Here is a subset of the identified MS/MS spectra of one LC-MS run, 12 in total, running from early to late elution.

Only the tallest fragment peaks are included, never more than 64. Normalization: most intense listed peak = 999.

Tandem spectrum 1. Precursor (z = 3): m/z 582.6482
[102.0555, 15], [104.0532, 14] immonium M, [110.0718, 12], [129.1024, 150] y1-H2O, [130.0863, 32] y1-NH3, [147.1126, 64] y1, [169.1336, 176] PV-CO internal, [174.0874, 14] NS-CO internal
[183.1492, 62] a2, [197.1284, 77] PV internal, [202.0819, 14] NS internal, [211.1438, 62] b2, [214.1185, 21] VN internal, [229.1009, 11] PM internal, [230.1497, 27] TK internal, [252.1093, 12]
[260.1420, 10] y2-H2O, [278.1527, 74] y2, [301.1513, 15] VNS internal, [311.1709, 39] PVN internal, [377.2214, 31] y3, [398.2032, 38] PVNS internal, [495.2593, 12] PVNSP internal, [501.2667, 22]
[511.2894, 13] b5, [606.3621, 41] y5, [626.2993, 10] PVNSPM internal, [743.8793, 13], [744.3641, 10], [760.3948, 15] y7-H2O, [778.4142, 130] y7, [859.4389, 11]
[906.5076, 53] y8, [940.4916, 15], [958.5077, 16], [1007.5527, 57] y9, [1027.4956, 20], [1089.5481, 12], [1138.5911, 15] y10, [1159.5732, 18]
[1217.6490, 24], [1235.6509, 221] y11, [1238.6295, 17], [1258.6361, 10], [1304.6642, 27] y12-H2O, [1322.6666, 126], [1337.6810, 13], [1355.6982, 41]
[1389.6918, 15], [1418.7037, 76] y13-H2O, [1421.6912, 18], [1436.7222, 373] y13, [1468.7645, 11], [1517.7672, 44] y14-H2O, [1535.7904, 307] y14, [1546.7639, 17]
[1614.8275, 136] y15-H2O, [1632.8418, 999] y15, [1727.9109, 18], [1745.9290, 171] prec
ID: LPVNSPMTKGDTKVMK - secure, 99%
Modified residues: none | Share of listed intensity explained: 88% | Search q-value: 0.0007 | Order not fixed by the main ion series: N4-S5, G10-D11, T12-K13

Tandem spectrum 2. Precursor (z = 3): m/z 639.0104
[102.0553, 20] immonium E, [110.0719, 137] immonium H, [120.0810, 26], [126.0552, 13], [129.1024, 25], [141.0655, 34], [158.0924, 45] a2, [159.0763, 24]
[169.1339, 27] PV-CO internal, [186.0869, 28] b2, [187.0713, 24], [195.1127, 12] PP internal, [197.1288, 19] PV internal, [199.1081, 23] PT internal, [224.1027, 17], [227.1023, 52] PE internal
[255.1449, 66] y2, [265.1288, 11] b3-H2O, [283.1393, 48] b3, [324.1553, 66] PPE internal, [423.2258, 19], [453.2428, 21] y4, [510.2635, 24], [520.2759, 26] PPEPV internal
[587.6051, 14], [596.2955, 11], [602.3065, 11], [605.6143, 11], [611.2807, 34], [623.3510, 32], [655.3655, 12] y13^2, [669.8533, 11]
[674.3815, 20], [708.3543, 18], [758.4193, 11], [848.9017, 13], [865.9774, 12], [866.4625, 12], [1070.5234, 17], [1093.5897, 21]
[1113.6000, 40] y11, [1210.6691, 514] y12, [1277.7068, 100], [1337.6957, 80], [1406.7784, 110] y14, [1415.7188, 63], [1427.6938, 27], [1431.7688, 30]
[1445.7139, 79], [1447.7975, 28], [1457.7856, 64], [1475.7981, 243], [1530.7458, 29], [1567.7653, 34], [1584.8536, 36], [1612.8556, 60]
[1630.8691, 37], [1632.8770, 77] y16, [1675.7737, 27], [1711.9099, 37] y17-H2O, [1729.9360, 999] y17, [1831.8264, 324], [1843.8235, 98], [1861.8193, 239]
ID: NAPPEPVPPPRAAPAPTHV - probable, 90%
Modified residues: none | Share of listed intensity explained: 54% | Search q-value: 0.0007 | Order not fixed by the main ion series: N1-A2, P4-E5, P9-A15, P16-T17, H18-V19

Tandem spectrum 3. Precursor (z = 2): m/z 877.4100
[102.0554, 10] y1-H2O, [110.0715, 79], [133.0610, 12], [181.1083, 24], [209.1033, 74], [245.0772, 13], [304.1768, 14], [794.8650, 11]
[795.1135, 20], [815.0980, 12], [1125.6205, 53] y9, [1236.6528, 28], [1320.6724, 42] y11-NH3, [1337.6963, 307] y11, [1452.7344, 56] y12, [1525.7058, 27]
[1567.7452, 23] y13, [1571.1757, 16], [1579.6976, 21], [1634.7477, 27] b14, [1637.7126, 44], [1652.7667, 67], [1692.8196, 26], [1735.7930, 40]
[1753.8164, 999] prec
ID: GEDDPDRSMKLSFRT - probable, 90%
Modified residues: none | Share of listed intensity explained: 74% | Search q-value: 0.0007 | Order not fixed by the main ion series: G1-E2, P5-D6, R7-R14

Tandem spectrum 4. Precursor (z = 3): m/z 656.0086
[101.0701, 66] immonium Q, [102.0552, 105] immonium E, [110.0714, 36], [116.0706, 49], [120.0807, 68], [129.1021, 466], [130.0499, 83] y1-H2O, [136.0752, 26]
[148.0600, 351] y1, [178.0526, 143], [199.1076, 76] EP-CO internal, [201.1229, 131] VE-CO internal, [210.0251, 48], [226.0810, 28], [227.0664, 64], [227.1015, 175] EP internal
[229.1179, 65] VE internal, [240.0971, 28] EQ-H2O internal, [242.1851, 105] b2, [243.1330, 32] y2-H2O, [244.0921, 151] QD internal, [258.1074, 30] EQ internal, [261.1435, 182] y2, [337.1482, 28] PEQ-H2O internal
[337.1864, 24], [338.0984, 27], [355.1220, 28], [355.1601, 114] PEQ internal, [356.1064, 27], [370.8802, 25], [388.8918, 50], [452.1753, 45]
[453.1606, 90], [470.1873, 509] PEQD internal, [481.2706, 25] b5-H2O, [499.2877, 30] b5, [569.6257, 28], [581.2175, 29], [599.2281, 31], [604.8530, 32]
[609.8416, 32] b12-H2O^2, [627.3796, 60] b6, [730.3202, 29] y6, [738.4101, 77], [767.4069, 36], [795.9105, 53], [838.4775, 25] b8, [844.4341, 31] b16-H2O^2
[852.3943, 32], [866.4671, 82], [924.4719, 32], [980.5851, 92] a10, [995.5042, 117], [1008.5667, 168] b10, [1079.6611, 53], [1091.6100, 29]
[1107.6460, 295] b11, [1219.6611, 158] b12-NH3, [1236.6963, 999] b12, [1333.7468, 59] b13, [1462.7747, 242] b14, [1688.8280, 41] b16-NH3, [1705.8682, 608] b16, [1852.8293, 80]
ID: LKAGEKPNGLVEPEQDLE - secure, 98%
Modified residues: none | Share of listed intensity explained: 72% | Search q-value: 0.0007 | Order not fixed by the main ion series: L1-K2, A3-E5, P7-N8, G9-L10, Q15-D16

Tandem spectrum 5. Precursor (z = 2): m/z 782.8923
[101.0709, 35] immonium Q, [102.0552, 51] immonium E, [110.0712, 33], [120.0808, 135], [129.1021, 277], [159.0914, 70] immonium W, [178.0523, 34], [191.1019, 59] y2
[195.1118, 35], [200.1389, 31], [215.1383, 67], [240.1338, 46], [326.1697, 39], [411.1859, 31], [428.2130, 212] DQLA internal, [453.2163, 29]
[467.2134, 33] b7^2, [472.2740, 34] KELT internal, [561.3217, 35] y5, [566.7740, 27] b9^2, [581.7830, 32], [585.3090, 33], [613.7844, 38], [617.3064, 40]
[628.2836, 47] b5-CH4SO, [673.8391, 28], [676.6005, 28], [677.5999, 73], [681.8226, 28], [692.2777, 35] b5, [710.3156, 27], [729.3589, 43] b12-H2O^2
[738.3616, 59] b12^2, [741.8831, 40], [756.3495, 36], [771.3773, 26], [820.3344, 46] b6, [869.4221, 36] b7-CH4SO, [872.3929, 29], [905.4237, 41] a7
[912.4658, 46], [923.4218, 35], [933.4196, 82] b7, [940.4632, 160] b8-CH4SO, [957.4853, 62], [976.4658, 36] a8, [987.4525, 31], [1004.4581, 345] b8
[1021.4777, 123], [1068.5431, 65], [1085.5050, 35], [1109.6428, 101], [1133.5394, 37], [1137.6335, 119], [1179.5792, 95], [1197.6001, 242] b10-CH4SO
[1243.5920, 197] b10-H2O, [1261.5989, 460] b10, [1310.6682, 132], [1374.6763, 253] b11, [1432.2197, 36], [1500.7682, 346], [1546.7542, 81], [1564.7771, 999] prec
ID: WSRM(ox)DQLAKELTA - secure, 98%
Modified residues: oxidation on M4 | Share of listed intensity explained: 59% | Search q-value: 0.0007 | Order not fixed by the main ion series: W1-D5

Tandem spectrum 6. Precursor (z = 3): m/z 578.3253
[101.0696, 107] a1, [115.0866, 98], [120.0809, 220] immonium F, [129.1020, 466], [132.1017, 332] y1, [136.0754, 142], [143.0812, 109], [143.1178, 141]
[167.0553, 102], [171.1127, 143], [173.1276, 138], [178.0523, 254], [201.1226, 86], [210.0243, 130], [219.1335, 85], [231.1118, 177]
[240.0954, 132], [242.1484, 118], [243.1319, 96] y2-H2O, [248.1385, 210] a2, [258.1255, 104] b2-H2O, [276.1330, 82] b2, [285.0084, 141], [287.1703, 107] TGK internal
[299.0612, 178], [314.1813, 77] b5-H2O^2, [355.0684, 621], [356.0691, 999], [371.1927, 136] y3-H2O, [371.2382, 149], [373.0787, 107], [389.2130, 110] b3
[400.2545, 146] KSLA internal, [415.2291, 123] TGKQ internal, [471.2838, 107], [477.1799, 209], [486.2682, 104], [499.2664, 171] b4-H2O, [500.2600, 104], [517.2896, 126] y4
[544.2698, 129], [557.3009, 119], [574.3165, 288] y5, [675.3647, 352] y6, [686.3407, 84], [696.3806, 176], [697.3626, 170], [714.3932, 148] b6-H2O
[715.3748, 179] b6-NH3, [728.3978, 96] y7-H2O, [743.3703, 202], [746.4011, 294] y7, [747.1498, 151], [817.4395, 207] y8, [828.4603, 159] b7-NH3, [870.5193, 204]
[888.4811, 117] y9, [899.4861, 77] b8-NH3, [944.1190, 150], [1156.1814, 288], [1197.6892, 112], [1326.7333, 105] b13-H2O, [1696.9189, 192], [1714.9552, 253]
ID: QFLQKSLAAATGKQEL - secure, 99%
Modified residues: none | Share of listed intensity explained: 36% | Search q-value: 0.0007 | Order not fixed by the main ion series: Q1-F2, Q4-L7, K13-E15

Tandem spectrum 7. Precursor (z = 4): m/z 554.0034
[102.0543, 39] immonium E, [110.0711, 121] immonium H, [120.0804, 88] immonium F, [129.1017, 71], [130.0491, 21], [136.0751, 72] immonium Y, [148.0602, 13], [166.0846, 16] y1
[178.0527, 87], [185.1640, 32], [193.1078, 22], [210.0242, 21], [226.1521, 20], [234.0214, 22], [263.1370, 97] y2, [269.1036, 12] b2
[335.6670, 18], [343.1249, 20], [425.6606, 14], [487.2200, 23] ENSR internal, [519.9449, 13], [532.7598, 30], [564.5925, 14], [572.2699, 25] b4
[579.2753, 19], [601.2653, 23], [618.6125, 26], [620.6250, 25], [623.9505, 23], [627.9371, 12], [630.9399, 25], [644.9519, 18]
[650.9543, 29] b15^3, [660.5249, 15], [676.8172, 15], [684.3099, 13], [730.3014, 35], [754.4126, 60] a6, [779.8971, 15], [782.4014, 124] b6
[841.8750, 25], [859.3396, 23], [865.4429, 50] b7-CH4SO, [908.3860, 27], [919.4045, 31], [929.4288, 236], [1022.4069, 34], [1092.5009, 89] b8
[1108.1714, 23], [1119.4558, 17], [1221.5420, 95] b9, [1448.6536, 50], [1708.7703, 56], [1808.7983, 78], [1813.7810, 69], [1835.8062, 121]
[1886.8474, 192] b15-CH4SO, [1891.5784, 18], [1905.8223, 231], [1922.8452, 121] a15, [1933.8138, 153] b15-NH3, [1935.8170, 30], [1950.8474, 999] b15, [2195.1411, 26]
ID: HMRFPLM(ox)YEENSRENPF - probable, 90%
Modified residues: oxidation on M7 | Share of listed intensity explained: 58% | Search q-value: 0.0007 | Order not fixed by the main ion series: H1-M2, R3-F4, P5-L6, M7-Y8, E10-N15

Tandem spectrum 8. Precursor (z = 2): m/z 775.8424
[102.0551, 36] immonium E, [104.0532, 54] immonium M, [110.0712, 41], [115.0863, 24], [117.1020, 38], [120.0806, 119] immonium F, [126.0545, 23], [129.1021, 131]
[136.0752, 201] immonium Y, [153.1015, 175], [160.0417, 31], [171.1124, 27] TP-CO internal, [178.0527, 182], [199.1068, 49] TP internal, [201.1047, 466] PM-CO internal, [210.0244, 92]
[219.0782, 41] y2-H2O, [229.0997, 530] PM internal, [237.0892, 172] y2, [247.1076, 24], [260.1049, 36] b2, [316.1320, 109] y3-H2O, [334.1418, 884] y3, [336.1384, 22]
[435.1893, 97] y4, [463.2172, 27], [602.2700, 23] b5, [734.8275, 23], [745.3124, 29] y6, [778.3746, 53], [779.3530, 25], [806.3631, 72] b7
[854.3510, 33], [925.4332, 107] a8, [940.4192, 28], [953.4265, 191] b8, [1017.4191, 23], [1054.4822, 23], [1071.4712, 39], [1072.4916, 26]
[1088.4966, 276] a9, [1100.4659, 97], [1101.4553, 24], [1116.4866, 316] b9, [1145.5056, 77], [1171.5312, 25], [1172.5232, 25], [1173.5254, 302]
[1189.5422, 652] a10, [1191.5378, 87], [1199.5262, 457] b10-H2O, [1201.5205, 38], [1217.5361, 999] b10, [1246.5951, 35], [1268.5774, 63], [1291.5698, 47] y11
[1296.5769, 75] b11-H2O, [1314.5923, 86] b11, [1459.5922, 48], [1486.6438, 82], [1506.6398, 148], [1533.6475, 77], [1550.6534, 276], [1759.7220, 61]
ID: VC(cam)GERGFFYTPMS - secure, 99%
Modified residues: carbamidomethylation on C2 | Share of listed intensity explained: 71% | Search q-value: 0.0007 | Order not fixed by the main ion series: V1-C2, G3-R5, G6-F7, M12-S13

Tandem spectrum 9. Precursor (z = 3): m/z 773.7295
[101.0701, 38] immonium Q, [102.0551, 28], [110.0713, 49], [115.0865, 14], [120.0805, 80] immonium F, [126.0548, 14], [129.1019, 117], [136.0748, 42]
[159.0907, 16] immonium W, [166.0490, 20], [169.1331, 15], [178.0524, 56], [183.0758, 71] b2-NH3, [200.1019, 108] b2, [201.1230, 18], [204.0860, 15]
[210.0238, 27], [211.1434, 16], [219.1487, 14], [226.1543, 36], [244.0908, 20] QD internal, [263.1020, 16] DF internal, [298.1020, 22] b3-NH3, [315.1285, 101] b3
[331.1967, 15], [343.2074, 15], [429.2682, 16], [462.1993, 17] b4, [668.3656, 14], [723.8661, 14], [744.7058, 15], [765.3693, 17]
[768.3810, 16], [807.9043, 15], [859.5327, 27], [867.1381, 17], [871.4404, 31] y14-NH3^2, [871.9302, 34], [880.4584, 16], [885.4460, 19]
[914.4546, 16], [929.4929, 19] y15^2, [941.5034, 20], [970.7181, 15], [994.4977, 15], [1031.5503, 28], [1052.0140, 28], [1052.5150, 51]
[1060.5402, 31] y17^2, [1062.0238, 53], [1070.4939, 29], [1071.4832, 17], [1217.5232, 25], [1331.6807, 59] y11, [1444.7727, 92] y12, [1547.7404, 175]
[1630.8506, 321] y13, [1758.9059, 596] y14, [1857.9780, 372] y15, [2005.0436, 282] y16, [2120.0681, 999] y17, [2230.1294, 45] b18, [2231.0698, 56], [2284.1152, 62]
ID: AQDFVQWLMNTKRNRNNIA - probable, 90%
Modified residues: none | Share of listed intensity explained: 72% | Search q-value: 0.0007 | Order not fixed by the main ion series: A1-Q2, M9-I18

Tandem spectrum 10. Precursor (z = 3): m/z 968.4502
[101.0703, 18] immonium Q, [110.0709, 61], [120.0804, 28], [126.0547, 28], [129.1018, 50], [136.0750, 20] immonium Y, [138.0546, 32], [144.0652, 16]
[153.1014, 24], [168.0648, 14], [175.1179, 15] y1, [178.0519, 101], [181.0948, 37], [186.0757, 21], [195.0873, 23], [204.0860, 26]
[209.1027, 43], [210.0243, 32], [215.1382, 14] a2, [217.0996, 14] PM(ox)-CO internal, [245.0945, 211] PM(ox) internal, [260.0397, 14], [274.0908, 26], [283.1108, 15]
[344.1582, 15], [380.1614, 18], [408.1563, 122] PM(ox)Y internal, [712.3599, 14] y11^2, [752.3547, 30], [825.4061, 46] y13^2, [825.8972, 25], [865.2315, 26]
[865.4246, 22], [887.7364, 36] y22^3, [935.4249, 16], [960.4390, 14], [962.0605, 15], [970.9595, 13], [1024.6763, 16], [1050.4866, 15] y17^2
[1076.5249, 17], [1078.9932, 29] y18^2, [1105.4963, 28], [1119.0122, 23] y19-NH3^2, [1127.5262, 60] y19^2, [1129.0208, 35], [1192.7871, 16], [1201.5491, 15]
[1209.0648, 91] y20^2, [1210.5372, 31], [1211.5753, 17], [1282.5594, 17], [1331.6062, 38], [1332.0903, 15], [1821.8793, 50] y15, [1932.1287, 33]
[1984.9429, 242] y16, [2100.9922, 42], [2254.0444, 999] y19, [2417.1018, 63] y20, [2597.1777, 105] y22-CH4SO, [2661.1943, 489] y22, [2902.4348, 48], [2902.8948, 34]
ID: LEPM(ox)YPGDYATPEQMAQYETQLRR - probable, 90%
Modified residues: oxidation on M4 | Share of listed intensity explained: 69% | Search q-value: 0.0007 | Order not fixed by the main ion series: L1-E2, P3-M4, A10-T11, P12-E13, Q14-R23

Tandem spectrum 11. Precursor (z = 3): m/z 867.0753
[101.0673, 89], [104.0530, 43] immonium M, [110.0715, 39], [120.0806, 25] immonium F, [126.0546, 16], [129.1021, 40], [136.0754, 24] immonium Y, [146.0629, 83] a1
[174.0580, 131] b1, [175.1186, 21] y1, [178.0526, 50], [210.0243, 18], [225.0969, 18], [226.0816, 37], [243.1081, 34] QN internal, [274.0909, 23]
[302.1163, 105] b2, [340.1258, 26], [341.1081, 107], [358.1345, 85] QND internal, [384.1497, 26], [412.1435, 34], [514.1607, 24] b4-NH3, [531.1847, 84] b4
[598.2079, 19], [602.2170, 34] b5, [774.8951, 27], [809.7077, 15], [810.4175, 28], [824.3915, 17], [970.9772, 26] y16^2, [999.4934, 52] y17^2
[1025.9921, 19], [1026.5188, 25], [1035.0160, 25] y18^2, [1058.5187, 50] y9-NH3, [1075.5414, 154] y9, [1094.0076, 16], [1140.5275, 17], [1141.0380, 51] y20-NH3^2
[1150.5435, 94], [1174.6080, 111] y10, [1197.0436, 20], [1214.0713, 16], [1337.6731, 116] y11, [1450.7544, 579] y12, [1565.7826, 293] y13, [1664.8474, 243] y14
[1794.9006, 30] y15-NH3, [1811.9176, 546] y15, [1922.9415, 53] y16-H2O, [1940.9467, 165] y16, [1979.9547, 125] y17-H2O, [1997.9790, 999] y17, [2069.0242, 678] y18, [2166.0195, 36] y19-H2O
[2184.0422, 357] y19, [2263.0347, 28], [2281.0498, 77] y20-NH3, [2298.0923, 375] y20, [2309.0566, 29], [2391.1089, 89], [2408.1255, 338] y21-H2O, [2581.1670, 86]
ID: (ac)-MQNDAGEFVDLYVPRKC(cam)SASNR - secure, 99%
Modified residues: acetylation on the N-terminus and carbamidomethylation on C17 | Share of listed intensity explained: 85% | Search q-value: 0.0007 | Order not fixed by the main ion series: P14-N21

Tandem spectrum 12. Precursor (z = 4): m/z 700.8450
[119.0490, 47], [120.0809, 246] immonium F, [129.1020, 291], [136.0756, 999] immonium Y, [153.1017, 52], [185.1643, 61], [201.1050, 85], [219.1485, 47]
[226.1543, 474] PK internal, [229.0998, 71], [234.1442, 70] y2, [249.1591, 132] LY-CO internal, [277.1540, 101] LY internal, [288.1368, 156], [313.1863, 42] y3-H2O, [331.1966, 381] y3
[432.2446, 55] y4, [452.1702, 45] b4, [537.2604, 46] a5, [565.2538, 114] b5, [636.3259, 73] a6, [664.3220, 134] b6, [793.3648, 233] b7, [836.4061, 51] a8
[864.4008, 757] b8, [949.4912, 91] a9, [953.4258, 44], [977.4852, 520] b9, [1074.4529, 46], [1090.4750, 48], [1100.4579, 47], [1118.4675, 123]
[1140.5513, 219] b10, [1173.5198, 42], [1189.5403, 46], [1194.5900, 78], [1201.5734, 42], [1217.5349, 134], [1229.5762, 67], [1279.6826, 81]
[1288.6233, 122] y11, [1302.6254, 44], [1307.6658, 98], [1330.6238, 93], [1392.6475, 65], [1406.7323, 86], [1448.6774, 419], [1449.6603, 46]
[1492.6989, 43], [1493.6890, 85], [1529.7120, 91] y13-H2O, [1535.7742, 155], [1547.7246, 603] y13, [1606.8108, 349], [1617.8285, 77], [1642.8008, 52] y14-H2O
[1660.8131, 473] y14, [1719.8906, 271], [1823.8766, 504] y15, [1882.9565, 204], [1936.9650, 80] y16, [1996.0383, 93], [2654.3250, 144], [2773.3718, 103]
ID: C(cam)GPHLVEALYLVC(cam)GERGFFYTPKS - secure, 99%
Modified residues: carbamidomethylation on C1 and carbamidomethylation on C13 | Share of listed intensity explained: 63% | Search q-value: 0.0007 | Order not fixed by the main ion series: C1-H4, V12-C13, G14-Y20, K23-S24

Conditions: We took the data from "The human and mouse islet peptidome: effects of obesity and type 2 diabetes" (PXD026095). Species listed for the study: Homo sapiens and Mus musculus. Was there a digestion step? No, the peptides were measured without protease treatment. The mass spectrometer used for acquisition was Q Exactive.